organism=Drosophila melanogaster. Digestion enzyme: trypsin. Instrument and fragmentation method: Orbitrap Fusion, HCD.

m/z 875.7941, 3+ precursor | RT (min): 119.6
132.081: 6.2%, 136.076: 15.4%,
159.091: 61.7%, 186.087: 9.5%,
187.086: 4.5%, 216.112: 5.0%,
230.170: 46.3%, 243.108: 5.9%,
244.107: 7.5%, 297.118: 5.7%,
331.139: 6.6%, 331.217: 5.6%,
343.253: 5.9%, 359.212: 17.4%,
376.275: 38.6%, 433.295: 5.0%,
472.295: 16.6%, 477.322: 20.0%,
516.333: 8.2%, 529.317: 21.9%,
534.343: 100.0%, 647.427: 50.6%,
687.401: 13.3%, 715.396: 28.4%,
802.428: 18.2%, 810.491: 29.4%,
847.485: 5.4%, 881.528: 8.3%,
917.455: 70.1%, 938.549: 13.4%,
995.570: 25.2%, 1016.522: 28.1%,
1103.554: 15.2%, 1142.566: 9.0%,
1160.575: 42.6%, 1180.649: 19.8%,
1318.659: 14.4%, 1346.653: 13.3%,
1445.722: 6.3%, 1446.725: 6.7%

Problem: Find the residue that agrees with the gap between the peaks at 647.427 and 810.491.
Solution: Here the gap is 163.064, a match for tyrosine (Y) with its residue mass of 163.063.

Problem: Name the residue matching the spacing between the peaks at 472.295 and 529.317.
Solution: Observed difference: 57.022. Matching residue: glycine (G). Residue mass: 57.021.

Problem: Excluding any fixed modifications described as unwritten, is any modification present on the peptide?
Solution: Yes: a TMT 6/10/11-plex tag on the N-terminus and a TMT 6/10/11-plex tag on K21.

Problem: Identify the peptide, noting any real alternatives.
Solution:
  [+229.1629]-ELGWSDVSGWVGQGGAYLGTK[+229.1629] - 99%

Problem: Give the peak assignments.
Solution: [(136.076, "immonium Y"), (159.091, "immonium W"), (186.087, "int GQ"), (216.112, "int GW-CO"), (230.170, "tag ion"), (243.108, "int GQG"), (244.107, "int GW"), (331.139, "int GWS"), (331.217, "a(1)"), (359.212, "b(1)"), (376.275, "y(1)"), (472.295, "b(2)"), (477.322, "y(2)"), (516.333, "y(3)-H2O"), (529.317, "b(3)"), (534.343, "y(3)"), (647.427, "y(4)"), (687.401, "a(4)"), (715.396, "b(4)"), (802.428, "b(5)"), (810.491, "y(5)"), (881.528, "y(6)"), (917.455, "b(6)"), (938.549, "y(7)"), (995.570, "y(8)"), (1016.522, "b(7)"), (1103.554, "b(8)"), (1142.566, "b(9)-H2O"), (1160.575, "b(9)"), (1180.649, "y(10)"), (1318.659, "a(10)"), (1346.653, "b(10)"), (1445.722, "b(11)"), (1446.725, "b(11) iso1")]